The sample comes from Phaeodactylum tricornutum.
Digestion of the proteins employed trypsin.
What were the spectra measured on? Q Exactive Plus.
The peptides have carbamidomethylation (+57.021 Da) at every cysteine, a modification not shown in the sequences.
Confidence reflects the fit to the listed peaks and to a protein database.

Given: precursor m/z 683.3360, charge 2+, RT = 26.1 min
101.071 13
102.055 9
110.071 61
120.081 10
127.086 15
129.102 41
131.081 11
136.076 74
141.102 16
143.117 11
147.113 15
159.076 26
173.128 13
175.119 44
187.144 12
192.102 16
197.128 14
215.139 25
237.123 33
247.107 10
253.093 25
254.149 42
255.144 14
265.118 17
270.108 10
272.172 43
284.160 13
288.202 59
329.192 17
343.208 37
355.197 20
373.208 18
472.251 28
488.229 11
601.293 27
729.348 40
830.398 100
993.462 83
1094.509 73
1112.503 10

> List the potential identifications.
ASLTYTQEEAPR
P(correct): 99%

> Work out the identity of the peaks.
{"y1": 175.119, "y2": 272.172, "y3": 343.208, "y4": 472.251, "y5": 601.293, "y6": 729.348, "y7": 830.398, "y8": 993.462, "b2": 159.076, "b4": 373.208, "y2-NH3": 255.144, "y8-H2O²⁺": 488.229, "b3-H2O": 254.149, "b4-H2O": 355.197, "a2": 131.081, "int(LT-CO)": 187.144, "int(LT-H2O)": 197.128, "int(LT)": 215.139, "int(TY-CO)": 237.123, "int(TY-H2O)": 247.107, "int(TY)": 265.118, "immonium Q": 101.071, "immonium E": 102.055, "immonium Y": 136.076}

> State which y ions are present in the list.
y1, y2, y3, y4, y5, y6, y7 and y8.